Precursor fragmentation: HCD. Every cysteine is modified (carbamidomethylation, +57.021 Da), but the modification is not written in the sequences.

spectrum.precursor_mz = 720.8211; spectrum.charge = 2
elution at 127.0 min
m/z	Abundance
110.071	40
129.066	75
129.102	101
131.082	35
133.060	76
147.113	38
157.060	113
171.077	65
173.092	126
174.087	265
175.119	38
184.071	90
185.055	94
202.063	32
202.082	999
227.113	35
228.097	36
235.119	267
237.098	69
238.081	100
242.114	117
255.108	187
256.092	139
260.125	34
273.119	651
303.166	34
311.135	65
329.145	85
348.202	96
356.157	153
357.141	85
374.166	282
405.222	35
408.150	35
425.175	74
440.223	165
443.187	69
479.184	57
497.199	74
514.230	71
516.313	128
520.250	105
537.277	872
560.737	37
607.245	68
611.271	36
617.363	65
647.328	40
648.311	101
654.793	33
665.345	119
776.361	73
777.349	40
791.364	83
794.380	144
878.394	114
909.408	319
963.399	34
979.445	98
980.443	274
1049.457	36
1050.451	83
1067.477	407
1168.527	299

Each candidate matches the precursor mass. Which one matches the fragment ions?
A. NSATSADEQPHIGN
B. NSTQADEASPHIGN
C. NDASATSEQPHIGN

Answer A: NSATSADEQPHIGN.

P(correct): 0.99
Peak identities: 110.071: immonium H | 133.060: y1 | 173.092: int(AT) | 174.087: a2 | 184.071: b2-18 | 185.055: b2-17 | 202.082: b2 | 235.119: int(PH) | 242.114: int(SAT-18) | 255.108: b3-18 | 256.092: b3-17 | 260.125: int(SAT) | 273.119: b3 | 303.166: y3 | 348.202: int(PHI) | 356.157: b4-18 | 357.141: b4-17 | 374.166: b4 | 405.222: int(PHIG) | 440.223: y4 | 443.187: b5-18 | 514.230: b6-18 | 520.250: y5-17 | 537.277: y5 | 560.737: b11-18^2 | 648.311: y6-17 | 654.793: b13^2 | 776.361: y7-18 | 777.349: y7-17 | 794.380: y7 | 909.408: y8 | 980.443: y9 | 1049.457: y10-18 | 1050.451: y10-17 | 1067.477: y10 | 1168.527: y11